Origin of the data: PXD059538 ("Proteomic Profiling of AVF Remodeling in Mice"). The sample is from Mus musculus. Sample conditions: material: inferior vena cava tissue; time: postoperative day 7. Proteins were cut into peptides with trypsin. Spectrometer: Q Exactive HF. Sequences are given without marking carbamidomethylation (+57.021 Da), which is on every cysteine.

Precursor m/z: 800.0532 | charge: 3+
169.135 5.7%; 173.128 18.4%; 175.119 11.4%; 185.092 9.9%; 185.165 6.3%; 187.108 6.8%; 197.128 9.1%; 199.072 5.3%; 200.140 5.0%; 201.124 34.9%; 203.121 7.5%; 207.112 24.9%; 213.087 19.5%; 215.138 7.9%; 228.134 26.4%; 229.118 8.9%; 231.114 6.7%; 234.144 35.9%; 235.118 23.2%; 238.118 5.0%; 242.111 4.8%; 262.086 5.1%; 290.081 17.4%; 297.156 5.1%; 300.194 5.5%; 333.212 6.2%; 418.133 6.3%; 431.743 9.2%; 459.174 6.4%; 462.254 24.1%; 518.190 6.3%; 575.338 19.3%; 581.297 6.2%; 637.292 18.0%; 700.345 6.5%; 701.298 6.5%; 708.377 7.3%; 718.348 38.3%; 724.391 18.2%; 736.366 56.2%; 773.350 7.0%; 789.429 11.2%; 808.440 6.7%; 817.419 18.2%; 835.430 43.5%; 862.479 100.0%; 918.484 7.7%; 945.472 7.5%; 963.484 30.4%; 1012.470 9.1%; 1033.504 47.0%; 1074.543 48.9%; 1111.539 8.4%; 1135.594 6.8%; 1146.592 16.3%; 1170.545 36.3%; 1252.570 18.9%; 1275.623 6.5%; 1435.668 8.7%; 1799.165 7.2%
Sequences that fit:
1. HPSVESVVQCEIDEDVIEVSK (99%)
Cleavages seen: 14 of 20
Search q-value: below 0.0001
Source protein: Spermidine synthase (Srm, Q64674)
Protein positions: 114-134
Taxon: Mus musculus
Precursor neutral mass: 2397.138 Da
Stretches of unproven order: H1-P2, S3-S6, D15-V16, S20-K21
Fragment annotation:
169.135 5.7% [none]; 173.128 18.4% [none]; 175.119 11.4% [none]; 185.092 9.9% [internal PS]; 185.165 6.3% [none]; 187.108 6.8% [internal SV]; 197.128 9.1% [none]; 199.072 5.3% [none]; 200.140 5.0% [internal VQ-CO]; 201.124 34.9% [internal VE-CO]; 203.121 7.5% [none]; 207.112 24.9% [none]; 213.087 19.5% [none]; 215.138 7.9% [none]; 228.134 26.4% [internal VQ]; 229.118 8.9% [internal VE]; 231.114 6.7% [none]; 234.144 35.9% [y2]; 235.118 23.2% [b2]; 238.118 5.0% [none]; 242.111 4.8% [none]; 262.086 5.1% [internal CE-CO]; 290.081 17.4% [internal CE]; 297.156 5.1% [none]; 300.194 5.5% [none]; 333.212 6.2% [y3]; 418.133 6.3% [none]; 431.743 9.2% [none]; 459.174 6.4% [internal DEDV]; 462.254 24.1% [y4]; 518.190 6.3% [internal CEID]; 575.338 19.3% [y5]; 581.297 6.2% [none]; 637.292 18.0% [b6]; 700.345 6.5% [none]; 701.298 6.5% [none]; 708.377 7.3% [none]; 718.348 38.3% [none]; 724.391 18.2% [none]; 736.366 56.2% [b7]; 773.350 7.0% [y13-H2O 2+]; 789.429 11.2% [y7]; 808.440 6.7% [none]; 817.419 18.2% [b8-H2O]; 835.430 43.5% [b8]; 862.479 100.0% [none]; 918.484 7.7% [y8]; 945.472 7.5% [b9-H2O]; 963.484 30.4% [b9]; 1012.470 9.1% [none]; 1033.504 47.0% [y9]; 1074.543 48.9% [none]; 1111.539 8.4% [none]; 1135.594 6.8% [none]; 1146.592 16.3% [y10]; 1170.545 36.3% [none]; 1252.570 18.9% [b11]; 1275.623 6.5% [y11]; 1435.668 8.7% [y12]; 1799.165 7.2% [none]